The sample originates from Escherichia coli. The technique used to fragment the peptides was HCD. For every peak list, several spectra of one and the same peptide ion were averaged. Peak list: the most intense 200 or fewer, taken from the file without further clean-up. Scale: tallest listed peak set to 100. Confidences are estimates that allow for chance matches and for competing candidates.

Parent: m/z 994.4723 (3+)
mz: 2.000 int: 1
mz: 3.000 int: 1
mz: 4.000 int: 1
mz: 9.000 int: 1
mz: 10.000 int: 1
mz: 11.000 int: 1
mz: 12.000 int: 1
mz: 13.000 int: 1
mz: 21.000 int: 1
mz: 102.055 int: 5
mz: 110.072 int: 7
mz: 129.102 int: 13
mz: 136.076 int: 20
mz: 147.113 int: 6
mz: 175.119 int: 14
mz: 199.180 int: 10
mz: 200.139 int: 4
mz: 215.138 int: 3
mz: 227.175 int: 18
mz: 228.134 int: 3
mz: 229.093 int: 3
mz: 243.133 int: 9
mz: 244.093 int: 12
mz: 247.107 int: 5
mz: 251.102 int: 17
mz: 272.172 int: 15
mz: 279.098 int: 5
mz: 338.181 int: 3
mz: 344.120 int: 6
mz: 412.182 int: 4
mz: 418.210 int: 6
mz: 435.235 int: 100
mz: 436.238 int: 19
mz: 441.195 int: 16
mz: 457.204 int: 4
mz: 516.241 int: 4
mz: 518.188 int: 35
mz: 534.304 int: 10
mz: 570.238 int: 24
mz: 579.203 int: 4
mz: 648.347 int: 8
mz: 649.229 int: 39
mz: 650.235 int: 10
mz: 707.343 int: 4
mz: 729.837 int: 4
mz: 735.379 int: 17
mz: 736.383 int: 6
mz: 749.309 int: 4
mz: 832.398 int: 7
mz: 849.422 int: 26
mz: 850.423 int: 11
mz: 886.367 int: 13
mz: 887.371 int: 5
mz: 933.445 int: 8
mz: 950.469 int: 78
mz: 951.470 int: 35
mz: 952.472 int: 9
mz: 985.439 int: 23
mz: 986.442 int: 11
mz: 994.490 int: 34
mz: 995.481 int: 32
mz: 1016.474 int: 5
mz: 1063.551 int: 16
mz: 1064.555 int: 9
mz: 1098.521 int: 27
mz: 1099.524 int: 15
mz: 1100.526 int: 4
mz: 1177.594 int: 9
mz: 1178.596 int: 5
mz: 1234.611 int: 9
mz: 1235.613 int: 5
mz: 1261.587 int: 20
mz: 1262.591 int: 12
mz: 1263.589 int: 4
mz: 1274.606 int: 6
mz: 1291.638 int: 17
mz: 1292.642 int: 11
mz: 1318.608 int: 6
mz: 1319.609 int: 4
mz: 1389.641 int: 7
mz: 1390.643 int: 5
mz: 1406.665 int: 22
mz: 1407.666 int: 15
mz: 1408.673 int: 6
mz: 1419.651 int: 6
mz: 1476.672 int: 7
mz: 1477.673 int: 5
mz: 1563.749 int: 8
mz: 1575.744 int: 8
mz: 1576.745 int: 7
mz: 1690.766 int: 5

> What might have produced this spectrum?
DYGNEAVHVLYGTGVDGGNITNSNVPYR
How sure: 0.99

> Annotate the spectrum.
y3 at 435.235, y8 at 950.469, y8 iso1 at 951.470, b10 at 1098.521, y7 at 849.422, b9 at 985.439, y13 at 1406.665, b11 at 1261.587, Y immonium at 136.076, y3 iso1 at 436.238, y6 at 735.379, a2 at 251.102, y12 at 1291.638, y9 at 1063.551, y13 iso1 at 1407.666, b10 iso1 at 1099.524, y1 at 175.119, b8 at 886.367, internal-NE at 244.093, b11 iso1 at 1262.591, y12 iso1 at 1292.642, y7 iso1 at 850.423, b9 iso1 at 986.442, y4 at 534.304, y8 iso2 at 952.472, y9 iso1 at 1064.555, y11 at 1234.611, y10 at 1177.594, b15 at 1575.744, y8-NH3 at 933.445, y5 at 648.347, H immonium at 110.072, y13-NH3 at 1389.641, y16(2+) at 832.398, b14 at 1476.672, b15 iso1 at 1576.745, y3-NH3 at 418.210, internal-DGGN at 344.120, b12 at 1318.608, b13 at 1419.651, y6 iso1 at 736.383, y12-NH3 at 1274.606, y13 iso2 at 1408.673, b16 at 1690.766, y10 iso1 at 1178.596, E immonium at 102.055, b14 iso1 at 1477.673, b2 at 279.098, b20(2+) at 1016.474, y11 iso1 at 1235.613, b8 iso1 at 887.371, y13-NH3 iso1 at 1390.643, b10 iso2 at 1100.526, b7 at 749.309, internal-NI-CO at 200.139, b11 iso2 at 1263.589, b12 iso1 at 1319.609, b14-H2O(2+) at 729.837, b5 at 579.203, internal-IT at 215.138, y2 at 338.181, internal-GGN at 229.093, internal-NI at 228.134

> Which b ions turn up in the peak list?
b2, b5, b7, b8, b9, b10, b11, b12, b13, b14, b15, b16 and b20.

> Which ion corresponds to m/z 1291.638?
m/z 1291.638 is assigned as y12, that is, the last 12 residues (GGNITNSNVPYR), charge 1+.

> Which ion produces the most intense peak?
Ion: y3. m/z: 435.235. Corresponds to the last 3 residues (PYR), charge 1+.

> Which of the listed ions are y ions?
y1, y2, y3, y4, y5, y6, y7, y8, y9, y10, y11, y12, y13 and y16.